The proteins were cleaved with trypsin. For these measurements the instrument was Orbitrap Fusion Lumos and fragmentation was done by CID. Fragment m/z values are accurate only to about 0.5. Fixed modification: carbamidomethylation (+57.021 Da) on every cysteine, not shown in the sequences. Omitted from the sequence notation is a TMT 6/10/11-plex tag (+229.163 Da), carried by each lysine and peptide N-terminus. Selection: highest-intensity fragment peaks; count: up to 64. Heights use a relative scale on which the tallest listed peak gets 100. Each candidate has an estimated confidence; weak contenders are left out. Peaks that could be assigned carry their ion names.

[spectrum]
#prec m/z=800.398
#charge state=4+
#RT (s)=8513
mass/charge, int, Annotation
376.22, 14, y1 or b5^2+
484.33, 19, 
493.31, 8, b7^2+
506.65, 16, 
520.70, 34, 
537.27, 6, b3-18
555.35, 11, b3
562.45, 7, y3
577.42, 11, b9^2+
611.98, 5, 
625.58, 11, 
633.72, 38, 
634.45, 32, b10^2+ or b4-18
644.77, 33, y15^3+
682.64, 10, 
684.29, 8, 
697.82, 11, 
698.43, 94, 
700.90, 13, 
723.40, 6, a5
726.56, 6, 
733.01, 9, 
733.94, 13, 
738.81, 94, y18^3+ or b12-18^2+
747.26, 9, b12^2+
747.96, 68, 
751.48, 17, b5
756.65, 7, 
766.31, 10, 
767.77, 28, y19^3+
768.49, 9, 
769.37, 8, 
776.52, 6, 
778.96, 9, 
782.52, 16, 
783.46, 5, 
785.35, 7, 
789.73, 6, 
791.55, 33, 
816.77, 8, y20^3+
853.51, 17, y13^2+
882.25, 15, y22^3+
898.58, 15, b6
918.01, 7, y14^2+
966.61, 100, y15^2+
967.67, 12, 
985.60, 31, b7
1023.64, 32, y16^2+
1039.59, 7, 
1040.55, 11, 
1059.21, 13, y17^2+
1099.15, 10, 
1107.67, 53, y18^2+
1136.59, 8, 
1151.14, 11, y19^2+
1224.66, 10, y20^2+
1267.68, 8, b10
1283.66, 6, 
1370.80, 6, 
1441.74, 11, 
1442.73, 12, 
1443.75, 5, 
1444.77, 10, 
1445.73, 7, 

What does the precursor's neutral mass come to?
That works out to 3197.563 Da: (m/z − 1.00728) × 4.

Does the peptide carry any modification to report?
Modifications to report: none.

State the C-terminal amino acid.
It is lysine (K).

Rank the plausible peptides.
* HTSPVFSPANPESSMEDCLAHLGEK	very strong

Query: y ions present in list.
y3, y13, y14, y15, y16, y17, y18, y19, y20 and y22.